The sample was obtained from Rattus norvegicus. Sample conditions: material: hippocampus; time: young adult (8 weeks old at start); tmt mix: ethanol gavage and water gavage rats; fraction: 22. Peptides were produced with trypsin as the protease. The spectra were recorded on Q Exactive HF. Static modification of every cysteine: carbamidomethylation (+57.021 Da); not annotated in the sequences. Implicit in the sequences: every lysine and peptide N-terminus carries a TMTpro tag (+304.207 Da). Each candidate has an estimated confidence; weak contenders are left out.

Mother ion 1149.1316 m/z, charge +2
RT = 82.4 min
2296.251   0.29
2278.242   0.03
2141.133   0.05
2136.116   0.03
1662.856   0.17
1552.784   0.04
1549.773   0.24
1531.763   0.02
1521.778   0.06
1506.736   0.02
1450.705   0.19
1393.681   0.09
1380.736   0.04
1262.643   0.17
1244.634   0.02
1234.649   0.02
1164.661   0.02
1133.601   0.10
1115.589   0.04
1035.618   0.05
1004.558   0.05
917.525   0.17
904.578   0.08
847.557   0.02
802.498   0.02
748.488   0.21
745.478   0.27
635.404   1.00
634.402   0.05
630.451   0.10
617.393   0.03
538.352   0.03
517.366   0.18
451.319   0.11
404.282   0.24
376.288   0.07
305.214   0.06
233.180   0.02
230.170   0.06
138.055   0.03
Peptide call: VILDGDSEEMGVIPSK
Reliability: very strong, 99%
Competing matches: -
Modifications: only the fixed ones
Calculated mass: 2296.2481 Da
Precursor error: +0.2 ppm
Share of listed intensity explained: 87%
Protein match: Disks large homolog 2 (Dlg2, Q63622)
Protein positions: 584-599
Stretches of unproven order: none
Peak labels: 451.319 y1, 538.352 y2, 635.404 y3, 748.488 y4, 847.557 y5, 904.578 y6, 1035.618 y7, 1164.661 y8, 1380.736 y10, 1552.784 y12, 404.282 b1, 517.366 b2, 630.451 b3, 745.478 b4, 802.498 b5, 917.525 b6, 1004.558 b7, 1133.601 b8, 1262.643 b9, 1393.681 b10, 1450.705 b11, 1549.773 b12, 1662.856 b13, 617.393 y3-H2O, 1115.589 b8-H2O, 1244.634 b9-H2O, 1531.763 b12-H2O, 376.288 a1, 1234.649 a9, 1521.778 a12, 305.214 intact tag